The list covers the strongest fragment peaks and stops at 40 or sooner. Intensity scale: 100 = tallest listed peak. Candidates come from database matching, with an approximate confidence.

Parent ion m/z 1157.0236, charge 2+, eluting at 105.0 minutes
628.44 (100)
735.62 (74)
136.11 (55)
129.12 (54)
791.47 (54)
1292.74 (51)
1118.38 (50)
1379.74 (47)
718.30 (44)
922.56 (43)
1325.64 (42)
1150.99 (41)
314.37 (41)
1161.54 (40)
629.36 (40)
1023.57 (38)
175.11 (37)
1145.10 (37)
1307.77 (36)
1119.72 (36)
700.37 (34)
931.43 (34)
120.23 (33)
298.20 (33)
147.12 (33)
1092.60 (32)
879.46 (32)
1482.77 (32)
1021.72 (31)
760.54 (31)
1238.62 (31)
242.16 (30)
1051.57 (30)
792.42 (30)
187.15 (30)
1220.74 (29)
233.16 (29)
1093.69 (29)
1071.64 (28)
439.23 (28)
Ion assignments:
147.12 → y1
760.54 → y7
1161.54 → y11
1292.74 → y12
1379.74 → y13
1482.77 → y14
718.30 → b7
129.12 → y1-H2O
Likeliest peptide: TDDDAEAICSMCNALTTAQIVK
Confidence: 90%
PTMs: none | Calculated mass: 2312.0334 Da | Share of listed intensity explained: 21% | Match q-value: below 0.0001 | Source protein: Unconventional myosin-Va (Myo5a, Q99104) | Location: 1758-1779 | Order not fixed by the main ion series: T1-A7, C12-L15, T16-V21

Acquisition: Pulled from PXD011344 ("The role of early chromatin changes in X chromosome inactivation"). Source species: Mus musculus. Conditions of this sample: strain: TX1072 female embryonic stem cell line or derived clone; material: embryonic stem cell nuclear extract; extract: anti-FLAG immunoprecipitation, on-bead digest. Digest: trypsin. Spectra were recorded on Orbitrap Fusion using HCD fragmentation. Fragment masses are of low resolution, good to about 0.5 m/z.